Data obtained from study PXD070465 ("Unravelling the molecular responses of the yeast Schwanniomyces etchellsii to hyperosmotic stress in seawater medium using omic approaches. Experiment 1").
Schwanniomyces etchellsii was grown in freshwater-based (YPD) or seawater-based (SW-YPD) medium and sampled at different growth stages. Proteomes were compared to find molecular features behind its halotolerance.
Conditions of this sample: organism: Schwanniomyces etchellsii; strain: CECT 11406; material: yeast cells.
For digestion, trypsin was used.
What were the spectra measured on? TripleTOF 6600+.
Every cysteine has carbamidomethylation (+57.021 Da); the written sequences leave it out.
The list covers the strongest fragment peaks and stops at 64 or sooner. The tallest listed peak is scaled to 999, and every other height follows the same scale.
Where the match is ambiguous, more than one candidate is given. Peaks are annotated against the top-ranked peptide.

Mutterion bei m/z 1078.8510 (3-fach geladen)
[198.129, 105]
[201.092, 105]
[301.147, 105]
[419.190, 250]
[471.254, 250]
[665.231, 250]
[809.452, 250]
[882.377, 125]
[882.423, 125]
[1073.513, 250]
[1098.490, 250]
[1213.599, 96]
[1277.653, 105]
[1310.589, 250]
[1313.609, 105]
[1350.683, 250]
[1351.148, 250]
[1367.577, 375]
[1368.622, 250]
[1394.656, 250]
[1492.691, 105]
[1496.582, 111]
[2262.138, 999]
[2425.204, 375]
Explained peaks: y20 = 2262.138 | y21 = 2425.204 | y7++ = 419.190 | int. PGTSK = 471.254 | y9 = 1098.490 | y23++ = 1350.683 | b16-H2O++ = 882.423 | b3 = 301.147
Interpretation: VSNM(+15.99)SFQYPGTSKPQIQNINFQCSLSSR, low, 60%; none of these, low, 40%
Observed mass: 3233.531 Da